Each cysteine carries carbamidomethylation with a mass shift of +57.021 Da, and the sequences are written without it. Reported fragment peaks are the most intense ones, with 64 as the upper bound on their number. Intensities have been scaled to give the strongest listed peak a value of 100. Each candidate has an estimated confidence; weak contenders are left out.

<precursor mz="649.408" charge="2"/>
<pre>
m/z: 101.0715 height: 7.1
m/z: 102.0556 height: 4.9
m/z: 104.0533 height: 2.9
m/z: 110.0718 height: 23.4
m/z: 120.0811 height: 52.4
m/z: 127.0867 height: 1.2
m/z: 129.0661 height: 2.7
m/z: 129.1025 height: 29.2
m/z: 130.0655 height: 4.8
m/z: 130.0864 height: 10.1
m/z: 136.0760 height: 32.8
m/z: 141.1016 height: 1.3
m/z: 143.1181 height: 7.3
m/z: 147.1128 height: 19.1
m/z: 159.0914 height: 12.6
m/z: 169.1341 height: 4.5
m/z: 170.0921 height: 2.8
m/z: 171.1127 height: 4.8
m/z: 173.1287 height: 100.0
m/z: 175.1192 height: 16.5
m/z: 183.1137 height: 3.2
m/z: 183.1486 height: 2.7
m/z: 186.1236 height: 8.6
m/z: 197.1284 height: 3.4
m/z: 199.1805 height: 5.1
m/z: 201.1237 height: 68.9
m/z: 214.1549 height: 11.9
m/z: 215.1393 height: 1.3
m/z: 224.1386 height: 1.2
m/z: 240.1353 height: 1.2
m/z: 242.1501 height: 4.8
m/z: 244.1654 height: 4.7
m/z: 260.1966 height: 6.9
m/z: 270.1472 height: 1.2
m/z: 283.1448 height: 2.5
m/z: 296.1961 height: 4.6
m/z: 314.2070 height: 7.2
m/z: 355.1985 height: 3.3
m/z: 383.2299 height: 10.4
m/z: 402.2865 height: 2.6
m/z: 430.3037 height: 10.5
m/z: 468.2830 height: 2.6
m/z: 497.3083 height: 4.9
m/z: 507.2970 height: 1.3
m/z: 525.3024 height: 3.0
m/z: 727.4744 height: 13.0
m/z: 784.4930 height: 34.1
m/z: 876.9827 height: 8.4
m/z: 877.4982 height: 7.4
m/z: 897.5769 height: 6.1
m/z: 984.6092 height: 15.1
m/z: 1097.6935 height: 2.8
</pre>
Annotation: 147.1128 is y(1)+ +K; 260.1966 is y(2)+ +I; 430.3037 is y(4)+ +GI; 727.4744 is y(7)+ +PSL; 784.4930 is y(8)+ +G; 897.5769 is y(9)+ +L; 984.6092 is y(10)+ +S; 1097.6935 is y(11)+ +L; 201.1237 is b(2)+ +SI; 314.2070 is b(3)+ +L; 129.1025 is y(1)-H2O+; 130.0864 is y(1)-NH3+; 183.1137 is b(2)-H2O+; 296.1961 is b(3)-H2O+; 383.2299 is b(4)-H2O+; 173.1287 is a(2)+; 143.1181 is internal LG-CO; 171.1127 is internal LG; 355.1985 is internal SLGP; 468.2830 is internal PSLGI
Peptide call: SILSLGPSLGIIK
Match confidence: 99%
Formula: C60H108N14O17
Monoisotopic mass: 1296.8017 Da
Matched intensity: 59%
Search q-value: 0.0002
Neutral mass: 1296.801 Da
Order not shown by the fragments: S1-I2, P7-L9, G10-I11

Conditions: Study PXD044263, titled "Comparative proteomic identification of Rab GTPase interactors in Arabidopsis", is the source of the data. Sample origin: Arabidopsis thaliana. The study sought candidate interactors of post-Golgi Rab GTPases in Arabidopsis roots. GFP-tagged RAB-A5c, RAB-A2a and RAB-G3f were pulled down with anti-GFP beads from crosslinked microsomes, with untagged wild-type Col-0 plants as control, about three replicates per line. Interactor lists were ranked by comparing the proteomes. Sample details: strain: Col-0; material: roots; treatment: naphthyl acetic acid; dose: 5 µM; time: 3 days after treatment (17 days growth); medium: 0.3x Murashige and Skoog, 1% sucrose, liquid; extract: anti-GFP co-immunoprecipitation of crosslinked microsomes. The sample was digested using trypsin. Measured on Q Exactive.